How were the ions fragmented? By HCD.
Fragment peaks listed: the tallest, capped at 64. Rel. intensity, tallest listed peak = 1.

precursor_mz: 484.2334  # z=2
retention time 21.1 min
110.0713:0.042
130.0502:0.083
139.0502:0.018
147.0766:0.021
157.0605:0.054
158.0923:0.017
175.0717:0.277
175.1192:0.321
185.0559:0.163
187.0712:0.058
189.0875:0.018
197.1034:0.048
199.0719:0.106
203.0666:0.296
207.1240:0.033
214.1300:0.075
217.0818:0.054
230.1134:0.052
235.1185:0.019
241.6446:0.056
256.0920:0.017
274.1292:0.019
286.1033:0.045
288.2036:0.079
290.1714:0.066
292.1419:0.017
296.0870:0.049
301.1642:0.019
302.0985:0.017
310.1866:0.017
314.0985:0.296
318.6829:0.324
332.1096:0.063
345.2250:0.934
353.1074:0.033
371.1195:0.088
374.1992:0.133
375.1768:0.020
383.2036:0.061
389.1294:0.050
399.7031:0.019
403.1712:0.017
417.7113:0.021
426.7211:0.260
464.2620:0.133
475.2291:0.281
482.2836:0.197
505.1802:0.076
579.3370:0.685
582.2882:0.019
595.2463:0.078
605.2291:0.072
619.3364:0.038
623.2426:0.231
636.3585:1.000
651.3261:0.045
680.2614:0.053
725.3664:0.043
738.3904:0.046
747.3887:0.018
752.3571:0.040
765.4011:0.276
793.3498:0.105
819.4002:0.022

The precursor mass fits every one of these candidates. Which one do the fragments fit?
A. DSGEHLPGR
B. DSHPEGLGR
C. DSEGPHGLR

The answer is DSEGPHGLR, option C. The matched b and y ions number 9 for A, 8 for B and 18 for C.

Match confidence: near certain
Fragment assignments:
H immonium	110.0713
y1-NH3	158.0923
a2	175.0717
y1	175.1192
b2-H2O	185.0559
int(EG)	187.0712
int(SE-CO)	189.0875
int(SE-H2O)	199.0719
b2	203.0666
int(PH-CO)	207.1240
int(SE)	217.0818
int(PH)	235.1185
y4++	241.6446
y2	288.2036
y5++	290.1714
int(GPH)	292.1419
b3-H2O	314.0985
y6++	318.6829
b3	332.1096
y3	345.2250
b4-H2O	371.1195
y7-H2O++	374.1992
y7++	383.2036
b4	389.1294
y8-H2O++	417.7113
y8++	426.7211
parent-H2O++	475.2291
y4	482.2836
y5	579.3370
a6	595.2463
b6-H2O	605.2291
y6-NH3	619.3364
b6	623.2426
y6	636.3585
b7	680.2614
y7-H2O	747.3887
y7	765.4011
b8	793.3498